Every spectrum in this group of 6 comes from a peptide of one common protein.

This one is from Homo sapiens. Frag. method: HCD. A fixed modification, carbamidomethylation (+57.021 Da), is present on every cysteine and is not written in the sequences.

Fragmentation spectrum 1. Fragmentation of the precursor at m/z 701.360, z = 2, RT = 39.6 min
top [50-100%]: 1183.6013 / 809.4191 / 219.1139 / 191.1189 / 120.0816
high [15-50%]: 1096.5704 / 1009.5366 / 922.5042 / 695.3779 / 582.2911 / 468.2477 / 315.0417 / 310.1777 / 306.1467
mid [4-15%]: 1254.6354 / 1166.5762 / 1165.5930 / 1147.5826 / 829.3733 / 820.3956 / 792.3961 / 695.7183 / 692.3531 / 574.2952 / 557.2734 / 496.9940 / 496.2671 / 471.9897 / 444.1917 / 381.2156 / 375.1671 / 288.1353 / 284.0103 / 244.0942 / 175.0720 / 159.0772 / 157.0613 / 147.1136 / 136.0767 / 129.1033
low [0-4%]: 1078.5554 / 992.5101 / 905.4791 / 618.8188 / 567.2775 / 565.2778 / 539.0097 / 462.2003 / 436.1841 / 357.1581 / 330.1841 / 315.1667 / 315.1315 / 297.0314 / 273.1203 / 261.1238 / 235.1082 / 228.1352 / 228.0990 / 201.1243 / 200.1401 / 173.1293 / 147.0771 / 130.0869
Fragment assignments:
m/z 147.11: y(1)
m/z 310.18: y(2)
m/z 381.22: y(3)
m/z 468.25: y(4)
m/z 582.29: y(5)
m/z 695.38: y(6)
m/z 809.42: y(7)
m/z 922.50: y(8)
m/z 1009.54: y(9)
m/z 1096.57: y(10)
m/z 1183.60: y(11)
m/z 1254.64: y(12)
m/z 219.11: b(2)
m/z 306.15: b(3)
m/z 129.10: y(1)-18
m/z 130.09: y(1)-17
m/z 792.40: y(7)-17
m/z 905.48: y(8)-17
m/z 992.51: y(9)-17
m/z 496.27: y(9)-18(2+)
m/z 1078.56: y(10)-18
m/z 1165.59: y(11)-18
m/z 1166.58: y(11)-17
m/z 618.82: y(12)-18(2+)
m/z 288.14: b(3)-18
m/z 375.17: b(4)-18
m/z 462.20: b(5)-18
m/z 191.12: a(2)
m/z 692.35: prec-18(2+)
m/z 147.08: internal SS-28
m/z 157.06: internal SS-18
m/z 159.08: internal AS
m/z 173.13: internal SL-28
m/z 175.07: internal SS
m/z 200.14: internal LN-28
m/z 201.12: internal SL
m/z 228.14: internal LN
m/z 235.11: internal AY
m/z 273.12: internal NSA
m/z 315.17: internal SLN
m/z 436.18: internal NSAY
m/z 120.08: immonium F
m/z 136.08: immonium Y
Peptide call: FASSSLNLNSAYK [0.99]

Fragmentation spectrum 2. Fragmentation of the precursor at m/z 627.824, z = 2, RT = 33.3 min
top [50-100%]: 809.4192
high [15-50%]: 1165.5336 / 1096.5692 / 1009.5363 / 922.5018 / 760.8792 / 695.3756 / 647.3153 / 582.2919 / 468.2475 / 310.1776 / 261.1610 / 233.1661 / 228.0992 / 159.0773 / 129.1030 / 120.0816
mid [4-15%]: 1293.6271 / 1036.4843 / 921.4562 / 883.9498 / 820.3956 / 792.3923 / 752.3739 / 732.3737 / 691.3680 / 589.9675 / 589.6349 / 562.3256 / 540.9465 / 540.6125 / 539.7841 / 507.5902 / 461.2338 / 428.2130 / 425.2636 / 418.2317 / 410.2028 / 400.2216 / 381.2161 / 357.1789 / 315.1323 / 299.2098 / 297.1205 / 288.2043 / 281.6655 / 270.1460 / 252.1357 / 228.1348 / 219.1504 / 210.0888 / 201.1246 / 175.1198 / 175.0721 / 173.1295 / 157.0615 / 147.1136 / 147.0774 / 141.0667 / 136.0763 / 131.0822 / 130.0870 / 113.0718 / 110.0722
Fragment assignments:
m/z 147.11: y(1)
m/z 310.18: y(2)
m/z 381.22: y(3)
m/z 468.25: y(4)
m/z 582.29: y(5)
m/z 695.38: y(6)
m/z 809.42: y(7)
m/z 922.50: y(8)
m/z 1009.54: y(9)
m/z 1096.57: y(10)
m/z 159.08: b(2)
m/z 129.10: y(1)-18
m/z 130.09: y(1)-17
m/z 792.39: y(7)-17
m/z 539.78: y(10)-18(2+)
m/z 141.07: b(2)-18
m/z 228.10: b(3)-18
m/z 315.13: b(4)-18
m/z 428.21: b(5)-18
m/z 131.08: a(2)
m/z 147.08: internal SS-28
m/z 157.06: internal SS-18
m/z 173.13: internal SL-28
m/z 175.07: internal SS
m/z 201.12: internal SL
m/z 228.13: internal LN
m/z 136.08: immonium Y
Peptide call: ASSSLNLNSAYK [0.99]

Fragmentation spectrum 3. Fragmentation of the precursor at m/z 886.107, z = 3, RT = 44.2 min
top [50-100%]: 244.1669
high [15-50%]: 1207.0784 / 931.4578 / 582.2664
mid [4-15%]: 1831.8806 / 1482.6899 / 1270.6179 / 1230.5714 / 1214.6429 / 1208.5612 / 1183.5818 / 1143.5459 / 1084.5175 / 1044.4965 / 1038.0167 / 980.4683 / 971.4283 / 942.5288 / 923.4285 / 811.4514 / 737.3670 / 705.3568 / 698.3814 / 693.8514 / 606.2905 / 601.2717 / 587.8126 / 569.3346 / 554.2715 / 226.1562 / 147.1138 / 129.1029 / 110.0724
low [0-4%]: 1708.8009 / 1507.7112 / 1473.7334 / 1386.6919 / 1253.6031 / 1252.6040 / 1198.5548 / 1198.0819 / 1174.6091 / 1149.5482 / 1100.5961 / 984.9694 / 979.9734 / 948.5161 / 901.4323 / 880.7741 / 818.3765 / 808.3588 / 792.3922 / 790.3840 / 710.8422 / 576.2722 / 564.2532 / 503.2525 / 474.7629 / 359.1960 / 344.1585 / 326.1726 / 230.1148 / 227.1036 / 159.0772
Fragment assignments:
m/z 147.11: y(1)
m/z 244.17: y(2)
m/z 359.20: y(3)
m/z 569.33: y(5)
m/z 698.38: y(6)
m/z 811.45: y(7)
m/z 948.52: y(8)
m/z 474.76: y(8)(2+)
m/z 1174.61: y(10)
m/z 587.81: y(10)(2+)
m/z 1386.69: y(12)
m/z 693.85: y(12)(2+)
m/z 1473.73: y(13)
m/z 737.37: y(13)(2+)
m/z 1038.02: y(18)(2+)
m/z 159.08: b(2)
m/z 230.11: b(3)
m/z 582.27: b(6)
m/z 808.36: b(8)
m/z 971.43: b(9)
m/z 1084.52: b(10)
m/z 1183.58: b(11)
m/z 1270.62: b(12)
m/z 1482.69: b(14)
m/z 790.38: b(15)(2+)
m/z 1708.80: b(16)
m/z 923.43: b(17)(2+)
m/z 979.97: b(18)(2+)
m/z 1044.50: b(19)(2+)
m/z 1149.55: b(21)(2+)
m/z 1207.08: b(22)(2+)
m/z 129.10: y(1)-18
m/z 226.16: y(2)-18
m/z 564.25: b(6)-18
m/z 1252.60: b(12)-18
m/z 1253.60: b(12)-17
m/z 1198.08: b(22)-18(2+)
m/z 1198.55: b(22)-17(2+)
m/z 554.27: a(6)
m/z 227.10: internal PE
m/z 326.17: internal PID
m/z 503.25: internal PEYL
m/z 606.29: internal PEHLE
m/z 110.07: immonium H
m/z 980.47: b(18)(2+) iso1
Peptide call: SAASQHPEYLVSPDPEHLEPIDPK [0.99]

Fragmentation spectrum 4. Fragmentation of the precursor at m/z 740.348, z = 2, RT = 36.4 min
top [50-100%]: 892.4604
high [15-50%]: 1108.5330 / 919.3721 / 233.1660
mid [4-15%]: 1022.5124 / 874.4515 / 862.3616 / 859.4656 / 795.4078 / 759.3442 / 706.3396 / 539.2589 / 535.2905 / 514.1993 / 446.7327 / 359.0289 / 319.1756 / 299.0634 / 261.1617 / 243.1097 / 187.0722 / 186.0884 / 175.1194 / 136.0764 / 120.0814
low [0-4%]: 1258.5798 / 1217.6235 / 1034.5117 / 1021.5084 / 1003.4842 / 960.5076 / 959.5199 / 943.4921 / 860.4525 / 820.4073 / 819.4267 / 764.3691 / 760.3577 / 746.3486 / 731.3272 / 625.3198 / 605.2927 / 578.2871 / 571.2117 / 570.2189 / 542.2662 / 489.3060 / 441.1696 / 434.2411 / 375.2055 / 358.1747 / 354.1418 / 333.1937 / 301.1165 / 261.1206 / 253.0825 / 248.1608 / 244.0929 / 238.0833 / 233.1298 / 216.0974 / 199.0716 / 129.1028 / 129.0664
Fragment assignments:
m/z 333.19: y(2)
m/z 434.24: y(3)
m/z 535.29: y(4)
m/z 795.41: y(6)
m/z 892.46: y(7)
m/z 446.73: y(7)(2+)
m/z 1021.51: y(8)
m/z 1108.53: y(9)
m/z 187.07: b(2)
m/z 244.09: b(3)
m/z 129.10: y(1)-18
m/z 874.45: y(7)-18
m/z 1003.48: y(8)-18
m/z 354.14: b(4)-18
m/z 570.22: b(6)-18
m/z 216.10: a(3)
m/z 186.09: internal GQ
m/z 301.12: internal DGQ
m/z 358.17: internal PPY
m/z 136.08: immonium Y
Peptide call: ADGQSEPPYTTWK [0.99]

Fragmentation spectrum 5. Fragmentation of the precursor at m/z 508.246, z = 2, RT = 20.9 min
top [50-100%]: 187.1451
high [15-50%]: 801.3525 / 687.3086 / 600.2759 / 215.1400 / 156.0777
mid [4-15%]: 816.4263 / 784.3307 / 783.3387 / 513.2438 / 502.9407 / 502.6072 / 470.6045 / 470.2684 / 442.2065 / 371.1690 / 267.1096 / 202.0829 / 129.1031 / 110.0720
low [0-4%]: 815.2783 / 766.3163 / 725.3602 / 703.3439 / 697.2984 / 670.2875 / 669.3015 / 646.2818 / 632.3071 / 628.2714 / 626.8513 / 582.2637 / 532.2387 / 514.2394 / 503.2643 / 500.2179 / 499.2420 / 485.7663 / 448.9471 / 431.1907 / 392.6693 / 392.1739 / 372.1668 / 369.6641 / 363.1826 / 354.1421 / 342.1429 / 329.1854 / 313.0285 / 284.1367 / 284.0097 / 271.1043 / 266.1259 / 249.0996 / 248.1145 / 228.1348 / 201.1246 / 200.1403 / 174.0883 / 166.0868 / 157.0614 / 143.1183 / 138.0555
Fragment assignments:
m/z 156.08: y(1)
m/z 284.14: y(2)
m/z 371.17: y(3)
m/z 442.21: y(4)
m/z 513.24: y(5)
m/z 600.28: y(6)
m/z 687.31: y(7)
m/z 801.35: y(8)
m/z 215.14: b(2)
m/z 329.19: b(3)
m/z 266.13: y(2)-18
m/z 267.11: y(2)-17
m/z 354.14: y(3)-17
m/z 582.26: y(6)-18
m/z 669.30: y(7)-18
m/z 670.29: y(7)-17
m/z 783.34: y(8)-18
m/z 784.33: y(8)-17
m/z 392.17: y(8)-18(2+)
m/z 392.67: y(8)-17(2+)
m/z 187.15: a(2)
m/z 499.24: prec-18(2+)
m/z 174.09: internal NS-28
m/z 200.14: internal LN-28
m/z 202.08: internal NS
m/z 228.13: internal LN
m/z 110.07: immonium H
Peptide call: TLNSSAASQH [0.99]

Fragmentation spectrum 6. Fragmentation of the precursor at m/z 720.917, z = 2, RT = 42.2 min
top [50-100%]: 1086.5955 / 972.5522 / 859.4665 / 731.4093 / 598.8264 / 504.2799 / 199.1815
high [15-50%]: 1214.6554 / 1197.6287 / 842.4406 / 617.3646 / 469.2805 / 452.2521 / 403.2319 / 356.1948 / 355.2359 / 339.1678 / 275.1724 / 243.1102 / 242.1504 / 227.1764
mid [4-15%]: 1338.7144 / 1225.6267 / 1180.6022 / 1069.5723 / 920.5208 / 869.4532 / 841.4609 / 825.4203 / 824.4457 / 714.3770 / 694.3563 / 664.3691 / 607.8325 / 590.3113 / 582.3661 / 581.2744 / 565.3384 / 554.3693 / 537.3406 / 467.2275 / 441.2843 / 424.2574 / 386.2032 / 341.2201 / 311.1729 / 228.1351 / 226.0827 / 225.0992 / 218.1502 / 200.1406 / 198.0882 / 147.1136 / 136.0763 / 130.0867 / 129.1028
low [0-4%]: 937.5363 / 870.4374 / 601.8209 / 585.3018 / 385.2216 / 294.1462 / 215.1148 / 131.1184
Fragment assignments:
m/z 147.11: y(1)
m/z 218.15: y(2)
m/z 275.17: y(3)
m/z 403.23: y(4)
m/z 504.28: y(5)
m/z 617.36: y(6)
m/z 731.41: y(7)
m/z 859.47: y(8)
m/z 972.55: y(9)
m/z 1086.60: y(10)
m/z 1214.66: y(11)
m/z 607.83: y(11)(2+)
m/z 664.37: y(12)(2+)
m/z 227.18: b(2)
m/z 355.24: b(3)
m/z 469.28: b(4)
m/z 582.37: b(5)
m/z 129.10: y(1)-18
m/z 130.09: y(1)-17
m/z 200.14: y(2)-18
m/z 385.22: y(4)-18
m/z 386.20: y(4)-17
m/z 714.38: y(7)-17
m/z 841.46: y(8)-18
m/z 842.44: y(8)-17
m/z 1069.57: y(10)-17
m/z 1197.63: y(11)-17
m/z 598.83: y(11)-18(2+)
m/z 452.25: b(4)-17
m/z 565.34: b(5)-17
m/z 920.52: b(8)-17
m/z 199.18: a(2)
m/z 441.28: a(4)
m/z 554.37: a(5)
m/z 215.11: internal QN-28
m/z 228.14: internal NL
m/z 242.15: internal LQ
m/z 243.11: internal QN
m/z 356.19: internal LQN
Peptide call: LLQNLQNITQGAK [0.99]

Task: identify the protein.
Nocturnin (NOCT, Q9UK39).

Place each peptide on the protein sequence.
TLNSSAASQH (81-90), SAASQHPEYLVSPDPEHLEPIDPK (85-108), LLQNLQNITQGAK (304-316), FASSSLNLNSAYK (337-349), ASSSLNLNSAYK (338-349), ADGQSEPPYTTWK (353-365).

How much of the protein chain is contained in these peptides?
16%, that is 67 of 431 residues.